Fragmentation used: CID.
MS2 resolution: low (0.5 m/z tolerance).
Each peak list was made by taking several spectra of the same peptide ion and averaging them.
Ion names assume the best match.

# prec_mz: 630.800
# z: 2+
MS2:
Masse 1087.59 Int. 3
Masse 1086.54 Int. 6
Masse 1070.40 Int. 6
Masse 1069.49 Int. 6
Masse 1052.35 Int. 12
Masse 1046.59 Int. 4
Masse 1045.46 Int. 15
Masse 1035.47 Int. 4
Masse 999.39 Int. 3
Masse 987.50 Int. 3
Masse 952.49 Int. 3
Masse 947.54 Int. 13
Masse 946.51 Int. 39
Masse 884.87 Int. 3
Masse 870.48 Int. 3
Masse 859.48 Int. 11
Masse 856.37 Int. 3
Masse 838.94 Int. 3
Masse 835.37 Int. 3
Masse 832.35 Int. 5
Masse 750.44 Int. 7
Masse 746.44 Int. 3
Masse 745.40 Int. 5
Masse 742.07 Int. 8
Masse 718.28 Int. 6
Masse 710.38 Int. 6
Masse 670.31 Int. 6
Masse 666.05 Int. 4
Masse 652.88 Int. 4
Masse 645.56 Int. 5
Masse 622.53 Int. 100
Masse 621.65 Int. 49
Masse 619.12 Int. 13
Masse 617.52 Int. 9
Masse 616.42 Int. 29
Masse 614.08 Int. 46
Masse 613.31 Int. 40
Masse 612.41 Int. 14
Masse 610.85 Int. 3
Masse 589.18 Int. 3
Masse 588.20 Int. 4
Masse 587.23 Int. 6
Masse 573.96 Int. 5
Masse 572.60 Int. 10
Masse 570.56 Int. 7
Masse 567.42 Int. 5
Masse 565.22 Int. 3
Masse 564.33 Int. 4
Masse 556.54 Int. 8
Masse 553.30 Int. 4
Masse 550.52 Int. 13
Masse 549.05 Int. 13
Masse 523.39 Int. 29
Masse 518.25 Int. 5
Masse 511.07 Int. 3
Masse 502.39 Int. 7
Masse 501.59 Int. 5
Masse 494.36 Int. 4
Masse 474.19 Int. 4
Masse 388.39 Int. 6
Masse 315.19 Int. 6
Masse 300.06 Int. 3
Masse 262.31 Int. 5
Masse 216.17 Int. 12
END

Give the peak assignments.
388.39 -> y3 | 502.39 -> y4 | 616.42 -> y5 | 745.40 -> y6 | 859.48 -> y7 | 946.51 -> y8 | 1045.46 -> y9 | 523.39 -> y9^2 | 216.17 -> b2 | 315.19 -> b3 | 987.50 -> b9 | 1086.54 -> b10 | 856.37 -> b8-NH3 | 1069.49 -> b10-NH3 | 621.65 -> p-H2O^2 | 617.52 -> y5 iso1 | 746.44 -> y6 iso1 | 947.54 -> y8 iso1 | 1046.59 -> y9 iso1 | 1087.59 -> b10 iso1

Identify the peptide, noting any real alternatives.
- TNVSNENNNVR - firm